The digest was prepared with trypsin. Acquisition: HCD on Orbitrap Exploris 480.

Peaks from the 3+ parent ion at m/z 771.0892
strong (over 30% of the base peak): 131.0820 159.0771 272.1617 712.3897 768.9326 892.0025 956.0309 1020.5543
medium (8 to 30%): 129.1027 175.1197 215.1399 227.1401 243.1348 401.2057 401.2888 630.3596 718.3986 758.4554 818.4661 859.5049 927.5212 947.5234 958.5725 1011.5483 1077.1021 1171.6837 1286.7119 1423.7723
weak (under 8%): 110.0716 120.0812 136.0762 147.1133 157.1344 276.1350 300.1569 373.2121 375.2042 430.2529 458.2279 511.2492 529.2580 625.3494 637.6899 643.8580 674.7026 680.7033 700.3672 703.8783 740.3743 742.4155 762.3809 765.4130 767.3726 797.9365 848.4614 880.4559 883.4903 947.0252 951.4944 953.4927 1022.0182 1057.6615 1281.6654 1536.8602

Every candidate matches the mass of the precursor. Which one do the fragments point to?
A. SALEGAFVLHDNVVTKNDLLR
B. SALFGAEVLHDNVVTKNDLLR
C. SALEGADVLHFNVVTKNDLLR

A - SALEGAFVLHDNVVTKNDLLR. Looking at matched b and y ions, we get 24 for A, 20 for B and 18 for C.

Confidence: secure, 99%
Annotation: 175.1197 y1 +R, 401.2888 y3 +LL, 630.3596 y5 +ND, 758.4554 y6 +K, 859.5049 y7 +T, 430.2529 y7(2+), 958.5725 y8 +V, 1171.6837 y10 +NV, 1286.7119 y11 +D, 643.8580 y11(2+), 1423.7723 y12 +H, 712.3897 y12(2+), 1536.8602 y13 +L, 768.9326 y13(2+), 818.4661 y14(2+) +V, 892.0025 y15(2+) +F, 927.5212 y16(2+) +A, 956.0309 y17(2+) +G, 1020.5543 y18(2+) +E, 680.7033 y18(3+), 1077.1021 y19(2+) +L, 718.3986 y19(3+), 159.0771 b2 +SA, 272.1617 b3 +L, 401.2057 b4 +E, 458.2279 b5 +G, 703.8783 y12-NH3(2+), 883.4903 y15-NH3(2+), 947.0252 y17-H2O(2+), 947.5234 y17-NH3(2+), 1011.5483 y18-H2O(2+), 511.2492 b6-H2O, 131.0820 a2, 373.2121 a4, 765.4130 prec-NH3(3+), 215.1399 internal LE-CO, 243.1348 internal LE, 276.1350 internal GAF, 300.1569 internal LEG, 375.2042 internal GAFV, 110.0716 H immonium, 120.0812 F immonium